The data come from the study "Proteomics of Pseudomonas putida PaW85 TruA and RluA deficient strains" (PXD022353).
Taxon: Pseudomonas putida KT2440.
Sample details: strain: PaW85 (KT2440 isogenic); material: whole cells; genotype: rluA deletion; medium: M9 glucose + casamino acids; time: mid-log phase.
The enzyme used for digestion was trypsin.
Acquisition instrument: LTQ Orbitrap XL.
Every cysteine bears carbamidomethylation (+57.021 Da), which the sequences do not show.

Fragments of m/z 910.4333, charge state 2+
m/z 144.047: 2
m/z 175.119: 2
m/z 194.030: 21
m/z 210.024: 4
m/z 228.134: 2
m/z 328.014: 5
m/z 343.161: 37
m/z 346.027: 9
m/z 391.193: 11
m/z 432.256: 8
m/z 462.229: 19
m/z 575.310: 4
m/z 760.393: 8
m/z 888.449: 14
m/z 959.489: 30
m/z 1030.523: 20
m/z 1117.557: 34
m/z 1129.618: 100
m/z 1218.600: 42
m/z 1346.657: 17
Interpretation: LNDMQTSAAQNALASER [0.50]; LNDMQTSAAQNAIASER [0.50]
These differ only by I and L, which have the same mass.
Precursor neutral mass: 1818.852 Da
Peak annotations under the best match: y12 at 1218.600, b3 at 343.161, y11 at 1117.557, y9 at 959.489, y10 at 1030.523, y4 at 462.229, y13 at 1346.657, y8 at 888.449, y3 at 391.193, y7 at 760.393, y5 at 575.310, y1 at 175.119, b2 at 228.134